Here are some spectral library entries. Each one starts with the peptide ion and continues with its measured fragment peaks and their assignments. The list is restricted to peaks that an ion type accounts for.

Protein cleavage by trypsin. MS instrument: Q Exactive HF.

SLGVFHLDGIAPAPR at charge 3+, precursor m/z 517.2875
(110.0713, 18) imm. H,
(120.0808, 28) imm. F,
(141.1018, 3) internal-AP-CO,
(143.1178, 6) internal-LG-CO,
(169.0968, 3) internal-AP,
(171.1124, 3) internal-LG,
(173.1282, 100) a2,
(175.1189, 5) y1,
(201.1233, 17) b2,
(220.6339, 12) y4++,
(223.1550, 4) internal-HL-CO,
(251.1491, 5) internal-HL,
(255.1442, 10) y2-NH3,
(256.1510, 1) y5++,
(257.1396, 4) internal-FH-CO,
(258.1454, 5) b3,
(272.1710, 7) y2,
(285.1336, 10) internal-FH,
(343.2086, 4) y3,
(440.2609, 32) y4,
(441.2218, 5) internal-GVFH,
(511.2981, 16) y5,
(523.7898, 12) y10++,
(597.3223, 5) y11++,
(675.3699, 10) y13++,
(681.4019, 16) y7,
(796.4271, 24) y8,
(909.5118, 23) y9,
(926.4722, 5) b9,
(1046.5804, 5) y10
Certainty: 0.99

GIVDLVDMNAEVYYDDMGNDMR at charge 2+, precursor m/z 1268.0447
(175.1197, 30) y1,
(201.1227, 25) internal-DL-CO,
(229.1170, 8) internal-DL,
(306.1598, 66) y2,
(328.1865, 16) internal-IVD,
(385.2060, 49) b4,
(470.2980, 27) a5,
(498.2917, 41) b5,
(592.2479, 29) y5,
(723.2845, 53) y6,
(838.3129, 58) y7,
(843.4161, 13) b8,
(953.3339, 16) y8,
(1116.3960, 52) y9,
(1279.4729, 100) y10,
(1378.5294, 56) y11,
(1507.5679, 39) y12,
(1578.6106, 51) y13,
(1692.6317, 55) y14,
(1823.6793, 37) y15,
(1938.7244, 79) y16,
(2037.7845, 30) y17
Certainty: 0.99

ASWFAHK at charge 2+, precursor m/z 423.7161
(60.0450, 22) imm. S,
(84.0812, 74) imm. K-NH3,
(110.0715, 100) imm. H,
(120.0808, 63) imm. F,
(129.1022, 77) y1-H2O,
(130.0862, 49) y1-NH3,
(131.0812, 47) a2,
(147.1124, 60) y1,
(159.0764, 41) b2,
(159.0918, 85) imm. W,
(266.1613, 22) y2-H2O,
(284.1702, 31) y2,
(336.1677, 19) y5-NH3++,
(355.2085, 27) y3,
(356.1726, 17) internal-FAH,
(388.1973, 20) y6++,
(502.2765, 53) y4,
(688.3553, 17) y5
Certainty: 0.99

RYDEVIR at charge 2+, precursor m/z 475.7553
(72.0814, 44) imm. V,
(84.0448, 11) imm. E-H2O,
(86.0970, 100) imm. L/I,
(88.0397, 8) imm. D,
(102.0555, 6) imm. E,
(112.0870, 7) imm. R-NH3,
(136.0756, 24) imm. Y,
(157.1082, 2) y1-H2O,
(158.0920, 8) y1-NH3,
(175.1189, 43) y1,
(387.2706, 2) y3,
(435.1962, 10) b3,
(467.2429, 24) prec-NH3++,
(516.3130, 7) y4,
(564.2396, 8) b4,
(663.3056, 10) b5
Certainty: 0.90